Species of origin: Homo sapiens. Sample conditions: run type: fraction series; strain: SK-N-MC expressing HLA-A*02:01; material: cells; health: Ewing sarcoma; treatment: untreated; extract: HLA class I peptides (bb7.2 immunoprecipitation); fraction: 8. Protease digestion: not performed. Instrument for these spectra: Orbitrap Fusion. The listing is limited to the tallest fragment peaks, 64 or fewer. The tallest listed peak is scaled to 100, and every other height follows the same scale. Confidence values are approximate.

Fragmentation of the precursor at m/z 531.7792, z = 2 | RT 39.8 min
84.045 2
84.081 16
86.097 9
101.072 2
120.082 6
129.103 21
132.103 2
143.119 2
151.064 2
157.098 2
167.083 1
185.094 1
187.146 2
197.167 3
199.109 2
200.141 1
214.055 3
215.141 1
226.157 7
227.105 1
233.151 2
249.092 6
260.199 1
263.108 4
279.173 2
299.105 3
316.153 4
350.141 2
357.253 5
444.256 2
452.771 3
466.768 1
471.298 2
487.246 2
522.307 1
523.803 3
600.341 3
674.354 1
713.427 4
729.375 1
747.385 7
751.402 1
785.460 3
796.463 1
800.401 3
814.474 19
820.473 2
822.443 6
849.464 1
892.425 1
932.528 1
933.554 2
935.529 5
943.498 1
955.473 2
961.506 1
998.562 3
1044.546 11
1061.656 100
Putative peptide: TM[+15.9949]TIENPKL
ID confidence: near certain
Chemical formula: C45H79N11O16S
Monoisotopic mass: 1061.5427 Da
Precursor error: +1.1 ppm
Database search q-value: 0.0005
Organism: Homo sapiens
Stretches of unproven order: none
Ions assigned: 132.103 y1 | 260.199 y2 | 357.253 y3 | 471.298 y4 | 600.341 y5 | 713.427 y6 | 814.474 y7 | 961.506 y8 | 249.092 b2 | 350.141 b3 | 796.463 y7-18 | 943.498 y8-18 | 185.094 b2-64 | 84.045 imm(E-18) | 84.081 imm(K-17) | 86.097 imm(L/I)
Probable co-eluting peptide: KIAKESQFL (2+), giving 279.173 y2 | 751.402 y6 | 785.460 b7 | 822.443 y7 | 932.528 b8 | 935.529 y8